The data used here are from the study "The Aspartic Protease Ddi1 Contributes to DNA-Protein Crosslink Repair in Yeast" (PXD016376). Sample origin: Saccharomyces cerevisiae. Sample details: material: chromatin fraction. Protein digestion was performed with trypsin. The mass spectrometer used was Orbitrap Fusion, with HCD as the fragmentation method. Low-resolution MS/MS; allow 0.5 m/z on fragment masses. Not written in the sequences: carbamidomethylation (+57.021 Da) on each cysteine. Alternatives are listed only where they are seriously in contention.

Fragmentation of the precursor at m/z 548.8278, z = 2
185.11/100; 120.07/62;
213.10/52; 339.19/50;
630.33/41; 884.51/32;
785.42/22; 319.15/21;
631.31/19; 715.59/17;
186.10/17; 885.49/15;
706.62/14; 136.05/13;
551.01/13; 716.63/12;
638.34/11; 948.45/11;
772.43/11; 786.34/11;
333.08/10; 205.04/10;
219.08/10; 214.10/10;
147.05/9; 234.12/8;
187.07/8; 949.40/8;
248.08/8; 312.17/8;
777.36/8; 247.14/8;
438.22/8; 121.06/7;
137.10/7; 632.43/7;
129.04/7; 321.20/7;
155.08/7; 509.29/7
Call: VIVFEGIPSK(+8.01) (0.99)
Modifications: a heavy SILAC label on K10
Chemical formula: C46[13C]6H85N9[15N]2O14
Calculated mass: 1095.6419 Da
Precursor error: -0.8 ppm
Share of listed intensity explained: 54%
Bond coverage: 6 of 9
Protein: Translation initiation factor RLI1 (RLI1, Q03195)
Position in protein: 538-547
Protein's organism: Saccharomyces cerevisiae
Measured neutral mass: 1095.641 Da
Fragment matches: y1 155.08 | y3 339.19 | y5 509.29 | y6 638.34 | y7 785.42 | y8 884.51 | b2 213.10 | b3 312.17 | y3-18 321.20 | a2 185.11 | imm F 120.07 | y7 iso1 786.34 | y8 iso1 885.49